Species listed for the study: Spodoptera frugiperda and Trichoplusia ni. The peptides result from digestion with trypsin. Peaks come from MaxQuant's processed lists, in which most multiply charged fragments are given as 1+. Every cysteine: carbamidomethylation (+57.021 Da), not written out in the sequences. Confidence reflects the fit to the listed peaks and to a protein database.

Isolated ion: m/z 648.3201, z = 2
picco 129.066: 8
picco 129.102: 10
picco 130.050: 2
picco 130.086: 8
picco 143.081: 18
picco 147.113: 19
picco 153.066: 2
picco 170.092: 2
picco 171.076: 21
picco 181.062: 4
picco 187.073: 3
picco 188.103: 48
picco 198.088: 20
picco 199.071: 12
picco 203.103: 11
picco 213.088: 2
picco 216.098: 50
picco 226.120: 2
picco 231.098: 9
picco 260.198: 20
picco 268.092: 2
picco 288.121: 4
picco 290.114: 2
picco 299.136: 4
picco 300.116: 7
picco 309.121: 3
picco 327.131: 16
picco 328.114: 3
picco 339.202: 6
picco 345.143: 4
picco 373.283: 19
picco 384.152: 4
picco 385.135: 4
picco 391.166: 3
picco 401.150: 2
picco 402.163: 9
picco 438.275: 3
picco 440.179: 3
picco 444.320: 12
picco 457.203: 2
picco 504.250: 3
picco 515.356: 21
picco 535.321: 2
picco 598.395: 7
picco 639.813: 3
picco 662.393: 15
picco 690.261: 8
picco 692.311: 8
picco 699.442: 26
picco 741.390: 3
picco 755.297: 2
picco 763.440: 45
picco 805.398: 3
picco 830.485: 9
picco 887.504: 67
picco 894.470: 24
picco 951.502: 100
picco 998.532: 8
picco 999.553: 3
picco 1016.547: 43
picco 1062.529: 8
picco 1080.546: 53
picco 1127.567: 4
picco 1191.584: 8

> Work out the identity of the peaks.
147.11 -> y1 +K | 260.20 -> y2 +L | 373.28 -> y3 +L | 444.32 -> y4 +A | 515.36 -> y5 +A | 662.39 -> y6 +M(ox) | 763.44 -> y7 +T | 951.50 -> y9 +GM | 1080.55 -> y10 +E | 216.10 -> b2 +NT | 345.14 -> b3 +E | 402.16 -> b4 +G | 129.10 -> y1-H2O | 130.09 -> y1-NH3 | 598.40 -> y6-CH4SO | 699.44 -> y7-CH4SO | 830.49 -> y8-CH4SO | 887.50 -> y9-CH4SO | 1016.55 -> y10-CH4SO | 1062.53 -> y10-H2O | 198.09 -> b2-H2O | 199.07 -> b2-NH3 | 327.13 -> b3-H2O | 328.11 -> b3-NH3 | 384.15 -> b4-H2O | 385.14 -> b4-NH3 | 188.10 -> a2 | 639.81 -> precursor-NH3²⁺ | 143.08 -> int AA | 187.07 -> int EG | 203.10 -> int TE-CO | 213.09 -> int TE-H2O | 231.10 -> int TE | 288.12 -> int TEG | 391.17 -> int TM(ox)AA

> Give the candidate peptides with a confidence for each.
NTEGMTM(ox)AALLK, very high, 99%

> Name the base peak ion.
m/z 951.502 represents y9, namely the last 9 residues (GMTMAALLK), charge 1+.